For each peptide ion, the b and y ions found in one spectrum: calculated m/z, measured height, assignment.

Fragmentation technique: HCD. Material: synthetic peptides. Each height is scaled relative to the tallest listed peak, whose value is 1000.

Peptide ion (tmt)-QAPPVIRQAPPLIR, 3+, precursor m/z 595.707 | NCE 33
```
175.119 <692> "y(1)"
298.200 <77> "y(5)++"
358.229 <231> "b(1)"
429.266 <385> "b(2)"
496.316 <231> "b(7)++"
560.345 <154> "b(8)++"
595.393 <1000> "y(5)"
644.390 <77> "b(10)++"
666.430 <77> "y(6)"
678.927 <231> "y(12)++"
714.446 <231> "y(13)++"
722.440 <154> "b(5)"
749.459 <461> "b(12)++"
794.488 <154> "y(7)"
806.001 <231> "b(13)++"
```

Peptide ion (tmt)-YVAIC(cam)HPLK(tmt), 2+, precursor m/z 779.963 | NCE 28
```
376.276 <320> "y(1)"
393.234 <320> "b(1)"
492.302 <290> "b(2)"
563.339 <310> "b(3)"
583.849 <120> "y(8)++"
586.413 <1000> "y(3)"
676.423 <340> "b(4)"
723.471 <150> "y(4)"
836.454 <330> "b(5)"
883.502 <360> "y(5)"
973.513 <520> "b(6)"
996.586 <140> "y(6)"
1067.623 <300> "y(7)"
1166.692 <160> "y(8)"
```

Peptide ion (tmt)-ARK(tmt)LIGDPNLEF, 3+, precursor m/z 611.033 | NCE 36
```
166.086 <130> "y(1)"
295.129 <10> "y(2)"
464.329 <10> "b(4)++"
520.871 <20> "b(5)++"
549.382 <20> "b(6)++"
606.895 <1000> "b(7)++"
619.309 <10> "y(5)"
655.421 <50> "b(8)++"
712.443 <750> "b(9)++"
768.985 <60> "b(10)++"
833.506 <40> "b(11)++"
1212.783 <20> "b(7)"
```

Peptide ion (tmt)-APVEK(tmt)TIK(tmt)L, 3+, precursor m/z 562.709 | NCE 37
```
301.207 <1000> "b(1)"
398.260 <30> "b(2)"
489.360 <170> "y(2)"
492.318 <70> "b(5)++"
497.328 <40> "b(3)"
530.878 <200> "y(5)++"
542.842 <110> "b(6)++"
595.400 <100> "y(6)++"
599.384 <90> "b(7)++"
602.444 <70> "y(3)"
626.371 <80> "b(4)"
644.934 <30> "y(7)++"
693.460 <900> "y(8)++"
703.492 <70> "y(4)"
```

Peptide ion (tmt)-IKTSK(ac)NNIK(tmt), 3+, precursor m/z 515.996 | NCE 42
```
376.276 <1000> "y(1)"
471.349 <270> "b(2)"
489.360 <320> "y(2)"
529.314 <70> "b(7)++"
572.397 <100> "b(3)"
603.403 <210> "y(3)"
659.429 <120> "b(4)"
717.446 <250> "y(4)"
829.534 <40> "b(5)"
887.551 <40> "y(5)"
1057.620 <20> "b(7)"
```

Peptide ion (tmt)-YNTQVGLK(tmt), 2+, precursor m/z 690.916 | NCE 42
```
376.276 <1000> "y(1)"
393.234 <710> "b(1)"
489.360 <240> "y(2)"
507.276 <560> "b(2)"
546.381 <990> "y(3)"
608.324 <390> "b(3)"
645.450 <450> "y(4)"
736.383 <710> "b(4)"
773.508 <110> "y(5)"
835.451 <250> "b(5)"
874.556 <110> "y(6)"
892.473 <220> "b(6)"
988.599 <110> "y(7)"
1005.557 <80> "b(7)"
```

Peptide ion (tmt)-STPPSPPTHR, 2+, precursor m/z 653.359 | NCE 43
```
175.119 <970> "y(1)"
304.169 <180> "y(5)++"
312.178 <270> "y(2)"
317.202 <940> "b(1)"
418.250 <980> "b(2)"
444.738 <120> "y(8)++"
607.331 <500> "y(5)"
694.363 <190> "y(6)"
699.387 <590> "b(5)"
791.416 <370> "y(7)"
888.469 <1000> "y(8)"
```

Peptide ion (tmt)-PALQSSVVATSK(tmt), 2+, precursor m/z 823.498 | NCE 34
```
376.276 <580> "y(1)"
398.260 <1000> "b(2)"
463.308 <480> "y(2)"
511.344 <850> "b(3)"
564.355 <520> "y(3)"
635.393 <800> "y(4)"
639.403 <780> "b(4)"
726.435 <340> "b(5)"
734.461 <700> "y(5)"
813.467 <420> "b(6)"
833.529 <190> "y(6)"
912.535 <490> "b(7)"
920.561 <280> "y(7)"
1007.593 <660> "y(8)"
1011.604 <530> "b(8)"
1082.641 <290> "b(9)"
1135.652 <420> "y(9)"
1183.688 <150> "b(10)"
1248.736 <190> "y(10)"
1319.773 <70> "y(11)"
```

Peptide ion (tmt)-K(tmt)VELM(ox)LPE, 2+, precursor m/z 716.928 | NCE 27
```
245.113 <790> "y(2)"
358.197 <100> "y(3)"
464.815 <70> "b(4)++"
538.333 <500> "b(5)++"
587.428 <20> "b(1)"
594.875 <1000> "b(6)++"
643.401 <60> "b(7)++"
815.539 <20> "b(3)"
928.623 <20> "b(4)"
1075.659 <40> "b(5)"
1188.743 <80> "b(6)"
```

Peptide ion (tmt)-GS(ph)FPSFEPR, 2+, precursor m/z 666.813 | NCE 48
```
175.119 <540> "y(1)"
272.172 <1000> "y(2)"
287.192 <220> "b(1)"
318.161 <40> "y(5)++"
454.190 <20> "b(2)"
548.283 <20> "y(4)"
635.315 <20> "y(5)"
732.367 <60> "y(6)"
879.436 <20> "y(7)"
```

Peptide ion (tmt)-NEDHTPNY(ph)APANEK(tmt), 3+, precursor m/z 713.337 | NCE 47
```
344.213 <140> "b(1)"
363.174 <180> "b(4)++"
376.276 <250> "y(1)"
394.229 <10> "y(5)++"
413.698 <90> "b(5)++"
462.225 <20> "b(6)++"
473.256 <150> "b(2)"
505.318 <120> "y(2)"
519.246 <40> "b(7)++"
588.283 <1000> "b(3)"
619.361 <180> "y(3)"
640.761 <20> "b(8)++"
690.398 <130> "y(4)"
707.334 <20> "y(10)++"
725.342 <210> "b(4)"
787.451 <250> "y(5)"
826.389 <60> "b(5)"
858.488 <30> "y(6)"
```

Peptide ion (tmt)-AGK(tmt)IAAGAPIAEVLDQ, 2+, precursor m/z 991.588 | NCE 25
```
147.076 <50> "y(1)"
262.103 <80> "y(2)"
301.207 <20> "b(1)"
375.187 <70> "y(3)"
474.256 <40> "y(4)"
549.855 <90> "b(8)++"
598.382 <20> "b(9)++"
603.298 <20> "y(5)"
654.924 <150> "b(10)++"
674.336 <30> "y(6)"
690.442 <150> "b(11)++"
715.487 <20> "b(3)"
754.964 <610> "b(12)++"
804.498 <1000> "b(13)++"
828.571 <40> "b(4)"
861.040 <640> "b(14)++"
884.472 <120> "y(8)"
899.608 <50> "b(5)"
918.553 <1000> "b(15)++"
970.645 <70> "b(6)"
1012.531 <20> "y(10)"
1027.666 <30> "b(7)"
1083.568 <10> "y(11)"
1098.703 <160> "b(8)"
1308.840 <40> "b(10)"
1379.877 <30> "b(11)"
1508.920 <20> "b(12)"
1607.989 <20> "b(13)"
```